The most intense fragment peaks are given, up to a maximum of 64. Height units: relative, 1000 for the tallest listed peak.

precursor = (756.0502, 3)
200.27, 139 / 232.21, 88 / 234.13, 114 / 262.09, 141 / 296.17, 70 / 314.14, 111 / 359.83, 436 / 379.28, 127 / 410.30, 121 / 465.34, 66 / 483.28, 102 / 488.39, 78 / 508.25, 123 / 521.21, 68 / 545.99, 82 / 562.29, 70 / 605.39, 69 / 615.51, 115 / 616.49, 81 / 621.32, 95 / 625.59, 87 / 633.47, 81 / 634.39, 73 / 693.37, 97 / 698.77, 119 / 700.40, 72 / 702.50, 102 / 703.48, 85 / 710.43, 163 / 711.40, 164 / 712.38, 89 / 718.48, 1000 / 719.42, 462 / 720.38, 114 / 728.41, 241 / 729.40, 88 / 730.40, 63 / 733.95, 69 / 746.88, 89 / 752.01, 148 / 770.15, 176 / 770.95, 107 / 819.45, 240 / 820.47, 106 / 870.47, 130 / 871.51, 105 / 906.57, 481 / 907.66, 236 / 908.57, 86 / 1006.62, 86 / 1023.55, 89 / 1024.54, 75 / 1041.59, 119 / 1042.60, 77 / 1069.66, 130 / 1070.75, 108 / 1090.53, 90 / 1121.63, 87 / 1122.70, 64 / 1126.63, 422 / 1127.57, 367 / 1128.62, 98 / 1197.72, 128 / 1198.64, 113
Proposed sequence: AGATTVNIPDTVGYSTPLEFGR, probability 0.99
Modified residues: none | Mass error: +0.5 ppm | Cleavages seen: 13 of 21 | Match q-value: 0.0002 | Protein: 2-isopropylmalate synthase (leuA, B8I1T7) | Species: Ruminiclostridium cellulolyticum | Order not fixed by the main ion series: A1-A3, T4-N7, P9-T11, G21-R22
Matched peaks: b3 at 200.27; y2 at 232.21; y6^2+ at 359.83; y3 at 379.28; y7^2+ at 410.30; b6-18 at 483.28; y4 at 508.25; b11^2+ at 521.21; b7 at 615.51; y5 at 621.32; b8-18 at 710.43; b8-17 at 711.40; b8-17 isotope at 712.38; y6 at 718.48; y6 isotope at 719.42; b8 at 728.41; b8 isotope at 729.40; y14^2+ at 770.15; y7 at 819.45; y7 isotope at 820.47; y8 at 906.57; y8 isotope at 907.66; b11-18 at 1023.55; b11 at 1041.59; b11 isotope at 1042.60; y9 or y20^2+ at 1069.66; y10 at 1126.63; y10 isotope at 1127.57; b13 at 1197.72; b13 isotope at 1198.64

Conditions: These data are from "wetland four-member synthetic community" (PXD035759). Conditions of this sample: organism: Ruminiclostridium cellulolyticum + Desulfovibrio vulgaris + Methanospirillum hungatei + Methanosaeta concilii; strain: H10 + Hildenborough + JF-1 + GP6; material: cells (quad-culture cell pellet); medium: modified VM medium with 10 g/L cellulose. The proteins were cleaved with trypsin. The mass spectrometer used was LTQ Orbitrap Elite, with HCD as the fragmentation method. Expect fragment mass errors of up to 0.5 m/z.